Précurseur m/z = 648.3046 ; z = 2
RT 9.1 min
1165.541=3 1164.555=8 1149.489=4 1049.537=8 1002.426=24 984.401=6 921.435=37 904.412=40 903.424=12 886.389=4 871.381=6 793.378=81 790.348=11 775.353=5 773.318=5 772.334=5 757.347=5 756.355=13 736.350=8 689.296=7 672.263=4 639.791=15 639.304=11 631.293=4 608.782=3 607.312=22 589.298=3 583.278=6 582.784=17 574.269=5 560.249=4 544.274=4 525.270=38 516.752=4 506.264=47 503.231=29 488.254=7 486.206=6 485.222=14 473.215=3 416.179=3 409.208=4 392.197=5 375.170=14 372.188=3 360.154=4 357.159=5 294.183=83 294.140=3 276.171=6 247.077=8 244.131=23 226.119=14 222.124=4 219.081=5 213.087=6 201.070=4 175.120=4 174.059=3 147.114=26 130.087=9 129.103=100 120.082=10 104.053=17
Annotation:
y1 +K: 147.11
y2 +F: 294.18
y3 +D: 409.21
y4 +P: 506.26
y5 +T: 607.31
y6 +E: 736.35
y7 +G: 793.38
y8 +Q: 921.44
y9 +K: 1049.54
y9²⁺: 525.27
y10 +D: 1164.56
y10²⁺: 582.78
b2 +MD: 247.08
b3 +K: 375.17
b4 +Q: 503.23
b5 +G: 560.25
b6 +E: 689.30
b7 +T: 790.35
b9 +PD: 1002.43
b10 +F: 1149.49
y1-H2O: 129.10
y1-NH3: 130.09
y2-H2O: 276.17
y4-H2O: 488.25
y5-H2O: 589.30
y8-H2O: 903.42
y8-NH3: 904.41
y9-NH3²⁺: 516.75
y10-NH3²⁺: 574.27
b3-H2O: 357.16
b4-H2O: 485.22
b4-NH3: 486.21
b6-NH3: 672.26
b7-H2O: 772.33
b7-NH3: 773.32
a2: 219.08
prec-H2O²⁺: 639.30
prec-NH3²⁺: 639.79
int PD: 213.09
int DK: 244.13
int DKQ: 372.19
int QGET: 416.18
immonium M: 104.05
immonium F: 120.08
ID: MDKQGETPDFK [high]
Calculated mass: 1294.5864 Da | Error: +6.4 ppm | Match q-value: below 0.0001 | Measured neutral mass: 1294.595 Da | Order taken from the database: none

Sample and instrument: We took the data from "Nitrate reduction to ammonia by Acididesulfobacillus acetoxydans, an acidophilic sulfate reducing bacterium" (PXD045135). The sample material stems from Acididesulfobacillus acetoxydans. Experimental condition: strain: DSM 29876; material: cells; medium: anoxic basal medium with glycerol and yeast extract; time: mid-exponential phase; treatment: nitrate as electron acceptor (20 mM nitrate). The protein sample was treated with trypsin for digestion. Run on Orbitrap Exploris 480, fragmented with HCD.